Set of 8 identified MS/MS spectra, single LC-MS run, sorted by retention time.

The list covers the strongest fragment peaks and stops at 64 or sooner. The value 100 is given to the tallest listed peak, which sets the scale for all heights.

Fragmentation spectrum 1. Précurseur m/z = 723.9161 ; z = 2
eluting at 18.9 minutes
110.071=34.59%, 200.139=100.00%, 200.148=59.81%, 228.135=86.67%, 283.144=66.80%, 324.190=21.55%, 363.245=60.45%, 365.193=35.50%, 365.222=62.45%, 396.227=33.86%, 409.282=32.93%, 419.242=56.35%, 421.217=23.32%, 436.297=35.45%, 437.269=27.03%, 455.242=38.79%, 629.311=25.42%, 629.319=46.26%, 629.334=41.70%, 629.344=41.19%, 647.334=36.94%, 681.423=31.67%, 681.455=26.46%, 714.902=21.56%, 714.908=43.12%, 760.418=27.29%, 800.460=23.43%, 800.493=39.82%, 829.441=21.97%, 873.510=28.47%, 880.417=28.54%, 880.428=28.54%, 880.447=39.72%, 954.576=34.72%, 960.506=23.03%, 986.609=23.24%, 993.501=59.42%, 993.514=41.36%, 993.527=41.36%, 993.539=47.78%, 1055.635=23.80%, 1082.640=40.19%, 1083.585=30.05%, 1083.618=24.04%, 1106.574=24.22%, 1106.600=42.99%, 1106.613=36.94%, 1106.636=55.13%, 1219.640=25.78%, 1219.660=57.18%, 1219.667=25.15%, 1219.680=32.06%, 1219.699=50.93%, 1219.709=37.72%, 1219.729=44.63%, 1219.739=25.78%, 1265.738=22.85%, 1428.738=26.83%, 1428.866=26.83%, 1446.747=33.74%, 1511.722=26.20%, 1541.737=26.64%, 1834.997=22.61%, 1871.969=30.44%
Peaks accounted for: y7 (629.32); y9 +NH (880.43); y10 +L (993.51); y11 +I (1106.60); y12 +I (1219.68); b2 +QV (228.14); b6 (681.42); b3-NH3 (324.19); b4-H2O (436.30); b4-NH3 (437.27); b10-NH3 (1083.59); a2 (200.14); prec-H2O++ (714.90); int(PGQ) (283.14); int(LNH) (365.19); int(PGQI) (396.23); imm. H (110.07)
Best match: QVIILNHPGQISAG
Est. probability: 90%
Theoretical neutral mass: 1445.7991 Da
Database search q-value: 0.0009

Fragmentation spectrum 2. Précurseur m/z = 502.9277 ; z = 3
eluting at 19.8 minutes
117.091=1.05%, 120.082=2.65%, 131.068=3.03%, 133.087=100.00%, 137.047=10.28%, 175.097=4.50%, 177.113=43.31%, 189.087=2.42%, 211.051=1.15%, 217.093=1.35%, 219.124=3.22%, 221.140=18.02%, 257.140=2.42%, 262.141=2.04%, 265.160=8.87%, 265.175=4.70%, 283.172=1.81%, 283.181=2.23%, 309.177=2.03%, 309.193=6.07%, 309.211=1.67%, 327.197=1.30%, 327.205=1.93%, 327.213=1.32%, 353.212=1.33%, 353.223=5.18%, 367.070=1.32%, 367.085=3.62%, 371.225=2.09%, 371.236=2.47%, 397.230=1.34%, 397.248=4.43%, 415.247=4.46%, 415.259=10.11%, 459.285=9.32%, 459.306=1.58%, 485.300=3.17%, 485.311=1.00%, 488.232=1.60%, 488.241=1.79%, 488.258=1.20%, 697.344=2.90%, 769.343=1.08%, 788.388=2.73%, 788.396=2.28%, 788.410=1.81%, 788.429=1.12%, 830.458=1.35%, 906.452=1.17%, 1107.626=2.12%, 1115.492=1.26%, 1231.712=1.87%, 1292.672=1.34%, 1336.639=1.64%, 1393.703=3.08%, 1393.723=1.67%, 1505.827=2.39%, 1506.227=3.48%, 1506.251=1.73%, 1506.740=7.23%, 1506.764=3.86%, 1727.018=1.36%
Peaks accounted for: y2 +DK (262.14); y4 +PE (488.23); y7 +VKD (830.46); y11 (1336.64); y12 +G (1393.70); y12++ (697.34); prec (1506.76); imm. F (120.08)
Best match: LGMFVEVKDPEDK
Est. probability: 90%
Theoretical neutral mass: 1505.7436 Da
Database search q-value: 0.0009
Source protein: Transmembrane emp24 domain-containing protein 9 (TMED9, Q9BVK6)
Protein positions: 83-95

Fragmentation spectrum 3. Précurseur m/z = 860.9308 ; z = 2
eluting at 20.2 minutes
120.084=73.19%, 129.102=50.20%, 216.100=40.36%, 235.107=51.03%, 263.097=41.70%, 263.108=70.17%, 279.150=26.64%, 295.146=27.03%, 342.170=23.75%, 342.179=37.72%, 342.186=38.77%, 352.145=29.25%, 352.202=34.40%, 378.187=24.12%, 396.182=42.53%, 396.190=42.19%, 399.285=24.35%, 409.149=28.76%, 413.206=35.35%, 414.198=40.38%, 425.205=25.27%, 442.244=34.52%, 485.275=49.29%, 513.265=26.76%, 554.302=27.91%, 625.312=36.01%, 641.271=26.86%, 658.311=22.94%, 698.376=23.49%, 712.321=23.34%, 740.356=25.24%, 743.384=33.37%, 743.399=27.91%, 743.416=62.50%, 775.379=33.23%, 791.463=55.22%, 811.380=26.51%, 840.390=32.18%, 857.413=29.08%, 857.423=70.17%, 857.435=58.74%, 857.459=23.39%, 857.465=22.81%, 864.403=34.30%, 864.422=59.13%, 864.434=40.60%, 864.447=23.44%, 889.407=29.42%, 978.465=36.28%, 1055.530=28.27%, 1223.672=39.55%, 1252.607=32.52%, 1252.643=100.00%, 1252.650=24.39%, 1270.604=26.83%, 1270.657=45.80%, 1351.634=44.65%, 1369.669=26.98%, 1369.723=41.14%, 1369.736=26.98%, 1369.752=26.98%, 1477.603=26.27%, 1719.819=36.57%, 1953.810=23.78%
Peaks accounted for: y3 +FDA (352.15); y8 (864.40); y9 +N (978.47); b4 (442.24); b7 +VAM (743.38); b8 +N (857.44); b10 +PT (1055.53); b12 +NT (1270.60); b13 +V (1369.67); b4-NH3 (425.21); b8-NH3 (840.39); b12-H2O (1252.61); b13-H2O (1351.63)
Best match: AKNQVAMNPTNTVFDA
Est. probability: 90%
Theoretical neutral mass: 1719.8250 Da
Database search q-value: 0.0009
Source protein: Heat shock cognate 71 kDa protein (HSPA8, P11142)
Protein positions: 55-70

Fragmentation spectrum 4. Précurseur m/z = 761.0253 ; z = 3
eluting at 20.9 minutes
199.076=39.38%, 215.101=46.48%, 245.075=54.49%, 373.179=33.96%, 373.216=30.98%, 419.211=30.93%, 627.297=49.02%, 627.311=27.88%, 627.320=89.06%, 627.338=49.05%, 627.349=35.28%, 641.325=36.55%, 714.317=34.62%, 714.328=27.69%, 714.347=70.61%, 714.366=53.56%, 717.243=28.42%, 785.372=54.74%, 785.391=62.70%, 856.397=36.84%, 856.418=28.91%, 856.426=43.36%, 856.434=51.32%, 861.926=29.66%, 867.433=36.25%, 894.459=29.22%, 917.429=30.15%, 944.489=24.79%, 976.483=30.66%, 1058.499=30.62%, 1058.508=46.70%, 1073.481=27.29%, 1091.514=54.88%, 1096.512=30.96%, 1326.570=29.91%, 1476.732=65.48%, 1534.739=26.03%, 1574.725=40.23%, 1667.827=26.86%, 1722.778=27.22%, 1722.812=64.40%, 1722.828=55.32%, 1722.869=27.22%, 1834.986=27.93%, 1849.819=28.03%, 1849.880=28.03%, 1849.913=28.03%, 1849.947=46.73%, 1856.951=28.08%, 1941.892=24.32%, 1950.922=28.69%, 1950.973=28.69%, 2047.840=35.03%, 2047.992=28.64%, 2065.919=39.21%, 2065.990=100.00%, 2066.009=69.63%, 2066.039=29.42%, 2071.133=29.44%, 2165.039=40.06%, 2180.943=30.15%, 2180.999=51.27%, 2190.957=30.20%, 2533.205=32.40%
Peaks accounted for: y5 (627.31); y6 +S (714.35); y7 +A (785.37); y8 +A (856.42); y10 +SD (1058.50); y15 (1722.81); y15++ (861.93); y17++ +TQ (976.48); y19++ +DD (1091.51); b2 +VD (215.10); y16-NH3++ (917.43)
Best match: VDDTQFVRFDSDAASPREEP
Est. probability: 90%
Theoretical neutral mass: 2280.0295 Da
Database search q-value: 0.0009
Source protein: HLA class I histocompatibility antigen, B alpha chain (HLA-B, P01889)
Protein positions: 52-71

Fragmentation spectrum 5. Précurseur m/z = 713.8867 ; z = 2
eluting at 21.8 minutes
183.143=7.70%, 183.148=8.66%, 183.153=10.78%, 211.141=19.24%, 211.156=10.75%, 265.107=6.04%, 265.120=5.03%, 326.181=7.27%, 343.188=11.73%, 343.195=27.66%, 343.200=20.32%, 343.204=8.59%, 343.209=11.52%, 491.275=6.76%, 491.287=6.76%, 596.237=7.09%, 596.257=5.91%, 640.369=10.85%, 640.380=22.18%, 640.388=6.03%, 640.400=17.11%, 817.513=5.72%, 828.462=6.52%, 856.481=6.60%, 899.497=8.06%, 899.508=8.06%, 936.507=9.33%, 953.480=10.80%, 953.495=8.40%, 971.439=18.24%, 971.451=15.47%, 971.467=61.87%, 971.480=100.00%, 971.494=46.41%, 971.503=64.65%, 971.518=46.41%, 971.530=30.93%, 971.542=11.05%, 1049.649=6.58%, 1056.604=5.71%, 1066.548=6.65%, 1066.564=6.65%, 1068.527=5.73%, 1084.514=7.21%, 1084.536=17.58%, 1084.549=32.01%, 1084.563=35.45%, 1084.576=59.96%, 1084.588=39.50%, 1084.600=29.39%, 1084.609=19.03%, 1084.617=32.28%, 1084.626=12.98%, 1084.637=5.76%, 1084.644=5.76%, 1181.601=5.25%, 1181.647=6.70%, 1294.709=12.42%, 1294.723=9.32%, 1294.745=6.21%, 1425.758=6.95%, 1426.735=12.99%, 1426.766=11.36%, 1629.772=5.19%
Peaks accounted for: y3 +PLN (343.20); b6 (640.38); b9 +SED (971.48); b10 +L (1084.56); b11 +P (1181.60); b12 +L (1294.71); b9-H2O (953.48); b10-H2O (1066.55); prec (1426.77)
Best match: IRGVVDSEDLPLN
Est. probability: 98%
Theoretical neutral mass: 1425.7464 Da
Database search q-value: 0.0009

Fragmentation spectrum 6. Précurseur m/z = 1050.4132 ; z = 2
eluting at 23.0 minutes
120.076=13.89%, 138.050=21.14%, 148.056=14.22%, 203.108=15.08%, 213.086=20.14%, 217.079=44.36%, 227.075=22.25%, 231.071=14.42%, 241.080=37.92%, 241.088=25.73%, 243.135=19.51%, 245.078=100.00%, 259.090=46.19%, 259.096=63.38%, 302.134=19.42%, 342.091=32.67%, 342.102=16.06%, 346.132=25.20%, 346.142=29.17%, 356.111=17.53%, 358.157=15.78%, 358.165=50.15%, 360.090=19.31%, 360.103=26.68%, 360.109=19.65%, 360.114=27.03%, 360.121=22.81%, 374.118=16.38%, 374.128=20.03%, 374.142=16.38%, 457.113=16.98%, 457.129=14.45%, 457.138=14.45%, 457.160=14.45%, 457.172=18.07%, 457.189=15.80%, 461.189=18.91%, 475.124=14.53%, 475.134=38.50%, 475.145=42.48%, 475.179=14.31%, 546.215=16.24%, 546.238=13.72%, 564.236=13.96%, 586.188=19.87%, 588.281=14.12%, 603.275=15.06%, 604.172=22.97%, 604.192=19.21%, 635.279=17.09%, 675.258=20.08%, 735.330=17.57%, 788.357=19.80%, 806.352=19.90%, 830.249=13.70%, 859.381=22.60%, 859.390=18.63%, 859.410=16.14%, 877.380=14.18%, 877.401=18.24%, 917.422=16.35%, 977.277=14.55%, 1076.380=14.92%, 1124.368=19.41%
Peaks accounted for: y1 +E (148.06); y9 (1124.37); b2 +LE (243.14); b3 +D (358.16); b6 +FTE (735.33); b7 +A (806.35); b8 +A (877.40); y2-H2O (259.09); b5-H2O (588.28); b7-H2O (788.36); b8-H2O (859.38)
Best match: LEDFTEAAVDEDDEDEEE
Est. probability: 90%
Theoretical neutral mass: 2098.7862 Da
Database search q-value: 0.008
Source protein: Amyloid beta precursor like protein 2 (APLP2, Q06481)
Protein positions: 246-263

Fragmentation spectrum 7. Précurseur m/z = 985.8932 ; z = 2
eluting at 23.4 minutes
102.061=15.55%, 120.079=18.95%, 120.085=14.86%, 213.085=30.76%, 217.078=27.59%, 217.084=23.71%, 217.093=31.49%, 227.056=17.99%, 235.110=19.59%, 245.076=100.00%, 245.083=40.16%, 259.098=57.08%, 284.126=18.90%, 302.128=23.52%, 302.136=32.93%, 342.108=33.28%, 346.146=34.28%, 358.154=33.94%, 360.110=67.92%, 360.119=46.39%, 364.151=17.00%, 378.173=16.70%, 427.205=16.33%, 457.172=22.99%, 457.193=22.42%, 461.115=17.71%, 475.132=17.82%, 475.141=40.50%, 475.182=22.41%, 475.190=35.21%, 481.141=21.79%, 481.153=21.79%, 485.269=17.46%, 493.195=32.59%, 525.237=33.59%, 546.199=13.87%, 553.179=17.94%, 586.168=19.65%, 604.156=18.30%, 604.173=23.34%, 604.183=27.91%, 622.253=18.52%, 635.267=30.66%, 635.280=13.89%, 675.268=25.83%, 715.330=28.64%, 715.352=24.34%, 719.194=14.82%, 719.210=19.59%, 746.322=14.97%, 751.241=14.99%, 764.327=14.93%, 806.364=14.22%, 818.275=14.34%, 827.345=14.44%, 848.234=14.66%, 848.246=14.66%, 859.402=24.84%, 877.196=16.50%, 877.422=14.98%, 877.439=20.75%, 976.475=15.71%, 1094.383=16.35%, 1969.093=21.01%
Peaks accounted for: y6 (751.24); y9 +VDE (1094.38); b3 +LED (358.15); b7 (806.36); b8 +A (877.42); b9 +V (976.48); y2-H2O (259.10); b8-H2O (859.40); imm. F (120.08)
Best match: LEDFTEAAVDEDDEDEE
Est. probability: 90%
Theoretical neutral mass: 1969.7436 Da
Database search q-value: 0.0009
Source protein: Amyloid beta precursor like protein 2 (APLP2, Q06481)
Protein positions: 246-262

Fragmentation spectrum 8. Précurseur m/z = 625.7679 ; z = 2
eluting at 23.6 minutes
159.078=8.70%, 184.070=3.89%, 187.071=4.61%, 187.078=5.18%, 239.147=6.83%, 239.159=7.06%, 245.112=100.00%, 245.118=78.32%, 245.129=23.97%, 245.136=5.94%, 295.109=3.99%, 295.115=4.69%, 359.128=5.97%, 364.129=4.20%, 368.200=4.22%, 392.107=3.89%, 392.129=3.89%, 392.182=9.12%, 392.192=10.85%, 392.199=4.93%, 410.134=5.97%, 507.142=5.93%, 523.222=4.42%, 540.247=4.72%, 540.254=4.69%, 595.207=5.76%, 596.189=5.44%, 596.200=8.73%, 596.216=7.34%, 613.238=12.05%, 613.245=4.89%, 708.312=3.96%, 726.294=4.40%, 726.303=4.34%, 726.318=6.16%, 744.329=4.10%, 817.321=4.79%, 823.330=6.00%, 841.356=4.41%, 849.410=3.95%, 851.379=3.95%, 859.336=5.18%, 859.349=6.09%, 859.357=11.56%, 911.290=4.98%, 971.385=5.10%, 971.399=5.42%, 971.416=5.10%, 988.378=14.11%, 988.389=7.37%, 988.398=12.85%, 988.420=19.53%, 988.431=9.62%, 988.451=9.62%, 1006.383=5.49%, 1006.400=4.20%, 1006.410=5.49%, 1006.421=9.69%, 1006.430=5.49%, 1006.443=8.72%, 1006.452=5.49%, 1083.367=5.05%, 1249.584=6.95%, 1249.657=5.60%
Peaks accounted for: y2 +PE (245.11); y3 +F (392.18); b2 +DA (187.07); b4 +DG (359.13); b8 (744.33); b9 +D (859.35); b10 +F (1006.41); b7-H2O (613.24); b8-H2O (726.30); b9-H2O (841.36); b10-H2O (988.40); a2 (159.08)
Best match: DADGNGTIDFPE
Est. probability: 90%
Theoretical neutral mass: 1249.5099 Da
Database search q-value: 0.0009
Source protein: Calmodulin-1 (CALM1, P0DP23)
Protein positions: 57-68

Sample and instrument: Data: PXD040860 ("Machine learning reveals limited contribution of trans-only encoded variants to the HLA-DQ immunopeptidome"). Origin (species): Homo sapiens. Recorded for this sample: run type: fraction series; strain: IHW09063; material: HLA-homozygous B lymphoblastoid cells; medium: RPMI with 15% fetal bovine serum and sodium pyruvate; extract: HLA-DQ-bound peptides (SPVL3 antibody affinity eluate); fraction: RP-HPLC fraction 20. Digestion: none; peptides measured without protease treatment. Acquired on TripleTOF 5600.